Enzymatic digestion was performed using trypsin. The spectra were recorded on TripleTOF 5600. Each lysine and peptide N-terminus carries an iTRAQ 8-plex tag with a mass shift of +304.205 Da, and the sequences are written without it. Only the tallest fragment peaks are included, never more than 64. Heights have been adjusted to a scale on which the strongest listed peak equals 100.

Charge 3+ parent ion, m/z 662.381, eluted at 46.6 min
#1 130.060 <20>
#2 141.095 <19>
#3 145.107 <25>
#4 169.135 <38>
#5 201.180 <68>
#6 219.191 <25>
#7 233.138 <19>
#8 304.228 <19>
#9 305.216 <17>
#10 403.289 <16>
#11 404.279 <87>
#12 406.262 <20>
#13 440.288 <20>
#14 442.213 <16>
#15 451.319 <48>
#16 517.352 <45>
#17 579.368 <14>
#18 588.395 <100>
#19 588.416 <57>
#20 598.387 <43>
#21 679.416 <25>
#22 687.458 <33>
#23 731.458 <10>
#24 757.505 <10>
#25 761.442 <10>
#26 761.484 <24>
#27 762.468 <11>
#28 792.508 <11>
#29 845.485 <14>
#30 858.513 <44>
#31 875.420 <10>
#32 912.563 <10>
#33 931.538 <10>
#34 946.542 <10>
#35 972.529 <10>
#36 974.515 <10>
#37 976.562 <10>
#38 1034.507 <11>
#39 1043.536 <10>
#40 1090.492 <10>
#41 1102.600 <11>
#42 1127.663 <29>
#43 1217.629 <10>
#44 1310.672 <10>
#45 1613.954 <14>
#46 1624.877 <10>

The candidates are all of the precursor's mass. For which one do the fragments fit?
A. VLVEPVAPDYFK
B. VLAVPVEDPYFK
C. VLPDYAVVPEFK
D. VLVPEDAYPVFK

B, which is VLAVPVEDPYFK.

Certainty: fairly high
Fragment assignments:
whole tag	305.216
b1	404.279
y1	451.319
b2	517.352
b3	588.395
y2	598.387
b4	687.458
y3	761.442
y4	858.513
y6	1102.600
b8	1127.663